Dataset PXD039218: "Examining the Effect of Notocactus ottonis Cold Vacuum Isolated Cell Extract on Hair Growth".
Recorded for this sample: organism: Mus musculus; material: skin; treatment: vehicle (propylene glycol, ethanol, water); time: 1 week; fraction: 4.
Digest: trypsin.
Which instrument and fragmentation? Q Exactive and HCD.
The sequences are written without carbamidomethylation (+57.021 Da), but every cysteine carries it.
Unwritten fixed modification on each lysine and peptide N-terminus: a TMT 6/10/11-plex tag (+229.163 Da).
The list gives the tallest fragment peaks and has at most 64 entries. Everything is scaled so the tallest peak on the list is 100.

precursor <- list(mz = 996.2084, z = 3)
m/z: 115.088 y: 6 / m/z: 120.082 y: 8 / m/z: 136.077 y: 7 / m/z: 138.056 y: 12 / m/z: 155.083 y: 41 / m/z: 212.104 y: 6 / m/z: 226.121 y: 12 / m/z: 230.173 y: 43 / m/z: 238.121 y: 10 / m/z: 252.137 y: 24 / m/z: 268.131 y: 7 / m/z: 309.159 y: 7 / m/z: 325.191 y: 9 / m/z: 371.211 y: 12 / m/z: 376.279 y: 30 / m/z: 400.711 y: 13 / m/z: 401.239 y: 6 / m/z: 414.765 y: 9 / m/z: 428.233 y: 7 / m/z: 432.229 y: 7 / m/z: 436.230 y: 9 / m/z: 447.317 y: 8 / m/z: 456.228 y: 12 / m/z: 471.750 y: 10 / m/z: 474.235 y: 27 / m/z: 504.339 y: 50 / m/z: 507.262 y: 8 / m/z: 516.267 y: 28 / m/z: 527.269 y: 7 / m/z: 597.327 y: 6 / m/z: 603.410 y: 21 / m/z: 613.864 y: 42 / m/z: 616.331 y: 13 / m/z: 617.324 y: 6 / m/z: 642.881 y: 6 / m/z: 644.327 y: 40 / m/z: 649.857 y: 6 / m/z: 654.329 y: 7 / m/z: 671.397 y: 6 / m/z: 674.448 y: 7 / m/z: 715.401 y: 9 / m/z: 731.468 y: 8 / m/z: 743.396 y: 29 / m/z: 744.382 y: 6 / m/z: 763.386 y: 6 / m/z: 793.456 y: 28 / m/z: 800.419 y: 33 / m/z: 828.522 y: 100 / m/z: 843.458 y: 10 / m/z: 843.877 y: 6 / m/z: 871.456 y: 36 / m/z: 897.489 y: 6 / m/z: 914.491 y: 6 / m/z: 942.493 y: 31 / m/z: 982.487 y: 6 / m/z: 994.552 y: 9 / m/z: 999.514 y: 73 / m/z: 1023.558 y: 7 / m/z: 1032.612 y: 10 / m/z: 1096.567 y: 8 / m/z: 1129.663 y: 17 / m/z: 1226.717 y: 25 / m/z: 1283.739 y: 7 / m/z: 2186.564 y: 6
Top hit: GNDGAVGAAGPPGPTGPTGPPGFPGAVGAK
Chance of being right: 0.99
Elemental formula: C127[13C]8H210N34[15N]2O40
Backbone bonds with an ion: 20 of 29
Observed mass: 2985.603 Da
Residues whose order the peaks leave open: G1-N2, G4-A5, P12-T18, G22-F23
Assignments:
120.082  immonium F
155.083  internal-GP
226.121  internal-AGP
230.173  tag ion
252.137  internal-GPP
309.159  internal-GPPG
325.191  internal-PGAV
376.279  y1
401.239  b2
414.765  y7++
447.317  y2
456.228  internal-PGFPG
504.339  y3
507.262  internal-PPGPTG
516.267  b3
527.269  internal-PGFPGA
603.410  y4
613.864  y11++
616.331  a5
644.327  b5
674.448  y5
715.401  a6
731.468  y6
743.396  b6
800.419  b7
828.522  y7
843.458  a8
871.456  b8
942.493  b9
982.487  b10-NH3
994.552  y20++
999.514  b10
1032.612  y9
1096.567  b11
1129.663  y10
1226.717  y11
1283.739  y12